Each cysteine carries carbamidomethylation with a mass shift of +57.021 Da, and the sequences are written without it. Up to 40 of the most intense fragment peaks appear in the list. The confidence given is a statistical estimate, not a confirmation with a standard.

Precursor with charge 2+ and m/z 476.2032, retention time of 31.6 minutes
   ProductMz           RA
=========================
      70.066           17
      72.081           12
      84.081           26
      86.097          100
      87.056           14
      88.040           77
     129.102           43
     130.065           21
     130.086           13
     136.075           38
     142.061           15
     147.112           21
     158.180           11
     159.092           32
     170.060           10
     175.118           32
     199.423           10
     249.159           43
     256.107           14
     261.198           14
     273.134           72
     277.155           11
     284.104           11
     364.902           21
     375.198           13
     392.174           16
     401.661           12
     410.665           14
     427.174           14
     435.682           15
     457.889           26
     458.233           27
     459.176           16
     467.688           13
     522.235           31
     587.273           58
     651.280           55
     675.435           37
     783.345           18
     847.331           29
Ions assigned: 87.056 a1, 159.092 imm(W), 175.118 y1, 273.134 a2, 284.104 b2-NH3, 375.198 y3, 410.665 y6-NH3(2+), 458.233 y4-CH4SO, 467.688 precursor-NH3(2+), 522.235 y4, 651.280 y5
Candidate peptides:
* NWEM[Oxidation]AER (confidence 0.99)
Formula: C39H58N12O14S
Monoisotopic mass: 950.3916 Da
Precursor mass error: +0.2 ppm
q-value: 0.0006
From protein: Stage V sporulation protein AD (BATR1942_09985, A0ABM5LYG5)
Residues: 50-56
Observed mass: 950.392 Da

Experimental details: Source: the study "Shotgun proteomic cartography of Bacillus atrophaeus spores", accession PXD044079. The origin of the sample is Bacillus atrophaeus ATCC 9372. The protease used was trypsin. Spectra were acquired on Q Exactive HF.